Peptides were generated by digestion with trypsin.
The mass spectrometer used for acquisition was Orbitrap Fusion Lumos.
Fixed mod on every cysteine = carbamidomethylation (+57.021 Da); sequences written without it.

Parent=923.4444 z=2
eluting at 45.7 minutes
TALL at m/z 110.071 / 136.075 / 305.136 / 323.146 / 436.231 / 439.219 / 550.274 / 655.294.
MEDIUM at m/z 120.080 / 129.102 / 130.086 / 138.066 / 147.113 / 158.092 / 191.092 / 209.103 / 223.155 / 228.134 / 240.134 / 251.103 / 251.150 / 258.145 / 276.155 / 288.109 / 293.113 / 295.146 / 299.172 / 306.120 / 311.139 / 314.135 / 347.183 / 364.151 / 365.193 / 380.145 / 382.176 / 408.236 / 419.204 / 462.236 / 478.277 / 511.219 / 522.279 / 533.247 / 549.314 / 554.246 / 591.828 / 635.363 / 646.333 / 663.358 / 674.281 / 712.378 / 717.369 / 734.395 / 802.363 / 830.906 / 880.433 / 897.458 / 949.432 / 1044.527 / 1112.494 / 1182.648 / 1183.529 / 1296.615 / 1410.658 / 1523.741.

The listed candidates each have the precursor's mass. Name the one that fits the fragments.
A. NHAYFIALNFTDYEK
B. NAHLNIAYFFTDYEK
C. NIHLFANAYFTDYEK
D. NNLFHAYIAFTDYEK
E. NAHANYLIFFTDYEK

B
b and y ions matched in the spectrum: 9 for A, 20 for B, 10 for C, 7 for D and 12 for E.

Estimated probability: 99%
What each peak is: immonium H 110.07 | immonium F 120.08 | y1-H2O 129.10 | y1-NH3 130.09 | immonium Y 136.08 | y1 147.11 | a2 158.09 | int(AH) 209.10 | int(HL-CO) 223.16 | int(LN) 228.13 | int(HL) 251.15 | y2-H2O 258.15 | y2 276.16 | int(YE) 293.11 | int(FF) 295.15 | int(NIA) 299.17 | b3-H2O 305.14 | b3-NH3 306.12 | int(YF) 311.14 | b3 323.15 | int(FTD) 364.15 | int(HLN) 365.19 | int(TDY) 380.15 | int(AYF) 382.18 | a4 408.24 | b4-NH3 419.20 | b4 436.23 | y3 439.22 | int(NIAY) 462.24 | int(HLNI) 478.28 | int(FFTD) 511.22 | a5 522.28 | b5-NH3 533.25 | b5 550.27 | y4 554.25 | a6 635.36 | b6-NH3 646.33 | y5 655.29 | b6 663.36 | b7-NH3 717.37 | b7 734.40 | y6 802.36 | y13^2+ 830.91 | b8-NH3 880.43 | b8 897.46 | y7 949.43 | b9 1044.53 | y8 1112.49 | y9 1183.53 | y10 1296.62 | y11 1410.66 | y12 1523.74